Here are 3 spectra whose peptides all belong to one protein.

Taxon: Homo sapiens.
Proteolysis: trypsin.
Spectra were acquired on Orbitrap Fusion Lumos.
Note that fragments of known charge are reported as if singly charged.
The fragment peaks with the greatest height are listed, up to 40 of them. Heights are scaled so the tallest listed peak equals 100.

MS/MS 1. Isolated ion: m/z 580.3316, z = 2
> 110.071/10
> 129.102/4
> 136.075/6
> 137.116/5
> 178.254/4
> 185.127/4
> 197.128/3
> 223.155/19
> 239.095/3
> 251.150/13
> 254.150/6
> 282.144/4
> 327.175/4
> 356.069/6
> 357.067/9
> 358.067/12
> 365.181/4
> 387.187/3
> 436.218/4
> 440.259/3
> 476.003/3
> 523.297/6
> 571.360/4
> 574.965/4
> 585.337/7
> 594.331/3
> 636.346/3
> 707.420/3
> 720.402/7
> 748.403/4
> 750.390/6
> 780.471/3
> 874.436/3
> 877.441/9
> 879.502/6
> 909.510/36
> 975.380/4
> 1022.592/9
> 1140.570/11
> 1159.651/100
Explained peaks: 110.07: H immonium | 137.12: y1-H2O | 223.16: a2 | 251.15: b2 | 327.18: y3 | 440.26: y4 | 720.40: b6 | 780.47: y7 | 909.51: y8 | 1022.59: y9 | 1159.65: p
Best hit: HIEIQVLGDK[+8.0142]
Certainty: confident, 99%

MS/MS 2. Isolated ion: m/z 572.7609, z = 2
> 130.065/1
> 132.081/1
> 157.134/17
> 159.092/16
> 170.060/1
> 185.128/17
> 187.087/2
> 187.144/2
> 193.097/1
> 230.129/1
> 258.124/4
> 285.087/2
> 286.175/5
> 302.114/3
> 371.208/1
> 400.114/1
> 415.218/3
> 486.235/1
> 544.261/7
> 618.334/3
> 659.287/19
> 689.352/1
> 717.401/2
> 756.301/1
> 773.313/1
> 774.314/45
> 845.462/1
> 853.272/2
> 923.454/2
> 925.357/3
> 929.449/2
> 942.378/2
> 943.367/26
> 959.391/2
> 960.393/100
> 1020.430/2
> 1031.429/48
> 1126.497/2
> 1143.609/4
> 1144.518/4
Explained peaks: 157.13: a2 | 159.09: W immonium | 185.13: b2 | 230.13: int(AW-CO) | 258.12: int(AW) | 286.18: y2 | 302.11: int(WD) | 371.21: b3 | 415.22: y3 | 486.24: b4 | 544.26: y4 | 659.29: y5 | 756.30: y6-H2O | 774.31: y6 | 942.38: b8-H2O | 943.37: y7-NH3 | 960.39: b8 | 1031.43: y8 | 1144.52: p
Best hit: IAWDDEETR[+10.0083]
Certainty: confident, 99%

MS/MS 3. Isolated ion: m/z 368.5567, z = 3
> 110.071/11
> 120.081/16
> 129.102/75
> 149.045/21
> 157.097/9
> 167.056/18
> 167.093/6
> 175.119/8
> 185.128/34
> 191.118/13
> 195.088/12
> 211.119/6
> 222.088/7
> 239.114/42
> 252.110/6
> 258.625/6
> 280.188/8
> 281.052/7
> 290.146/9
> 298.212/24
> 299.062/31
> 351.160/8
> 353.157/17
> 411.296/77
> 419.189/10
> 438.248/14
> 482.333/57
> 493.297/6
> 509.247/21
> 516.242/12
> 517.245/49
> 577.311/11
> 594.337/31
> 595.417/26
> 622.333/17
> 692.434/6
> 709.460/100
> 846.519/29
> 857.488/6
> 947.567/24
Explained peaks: 110.07: H immonium | 129.10: a2 | 157.10: b2 | 185.13: y1 | 211.12: int(TH-CO) | 239.11: int(TH) | 252.11: int(HN) | 298.21: y2 | 353.16: int(THN) | 411.30: y3 | 482.33: y4 | 509.25: b5 | 594.34: a6 | 595.42: y5 | 622.33: b6 | 692.43: y6-NH3 | 709.46: y6 | 846.52: y7 | 947.57: y8
Best hit: GVTHNIALLR[+10.0083]
Certainty: confident, 99%

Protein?
Propionyl-CoA carboxylase alpha chain, mitochondrial (PCCA, P05165).

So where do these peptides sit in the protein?
IAWDDEETR (231-239), HIEIQVLGDK (269-278), GVTHNIALLR (477-486).

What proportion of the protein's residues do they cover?
Sequence coverage is 4% (29 of 728 residues).